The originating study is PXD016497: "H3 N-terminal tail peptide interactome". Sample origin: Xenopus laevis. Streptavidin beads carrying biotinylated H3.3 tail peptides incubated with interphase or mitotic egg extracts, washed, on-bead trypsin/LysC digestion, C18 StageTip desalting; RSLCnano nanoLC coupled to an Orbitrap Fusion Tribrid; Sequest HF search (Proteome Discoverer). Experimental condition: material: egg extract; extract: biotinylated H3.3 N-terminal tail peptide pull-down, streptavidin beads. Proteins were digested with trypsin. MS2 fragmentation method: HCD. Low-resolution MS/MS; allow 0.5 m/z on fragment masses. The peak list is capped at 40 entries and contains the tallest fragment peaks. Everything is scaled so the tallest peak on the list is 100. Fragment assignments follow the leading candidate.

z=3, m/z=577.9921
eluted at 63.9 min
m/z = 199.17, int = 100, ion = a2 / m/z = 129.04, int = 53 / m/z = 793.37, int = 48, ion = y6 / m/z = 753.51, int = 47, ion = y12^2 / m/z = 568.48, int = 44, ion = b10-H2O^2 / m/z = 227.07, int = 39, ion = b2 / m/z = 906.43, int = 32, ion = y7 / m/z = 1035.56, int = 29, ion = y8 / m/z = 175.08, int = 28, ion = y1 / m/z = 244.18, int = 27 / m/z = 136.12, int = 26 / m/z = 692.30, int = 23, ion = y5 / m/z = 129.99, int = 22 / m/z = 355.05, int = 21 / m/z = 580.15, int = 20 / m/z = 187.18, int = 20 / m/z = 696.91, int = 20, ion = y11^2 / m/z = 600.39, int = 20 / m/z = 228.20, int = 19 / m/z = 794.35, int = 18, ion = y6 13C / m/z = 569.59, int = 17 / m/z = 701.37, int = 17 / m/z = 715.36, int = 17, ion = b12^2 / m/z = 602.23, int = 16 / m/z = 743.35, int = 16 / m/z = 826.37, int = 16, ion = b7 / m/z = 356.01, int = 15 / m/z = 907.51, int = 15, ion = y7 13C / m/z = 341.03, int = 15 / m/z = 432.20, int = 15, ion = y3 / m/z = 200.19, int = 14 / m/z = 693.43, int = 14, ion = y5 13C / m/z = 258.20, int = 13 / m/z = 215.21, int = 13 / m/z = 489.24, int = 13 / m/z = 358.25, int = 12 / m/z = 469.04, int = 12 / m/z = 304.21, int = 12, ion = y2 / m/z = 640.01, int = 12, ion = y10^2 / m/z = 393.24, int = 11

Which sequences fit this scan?
- LIINDKEITIFQER, probability 0.99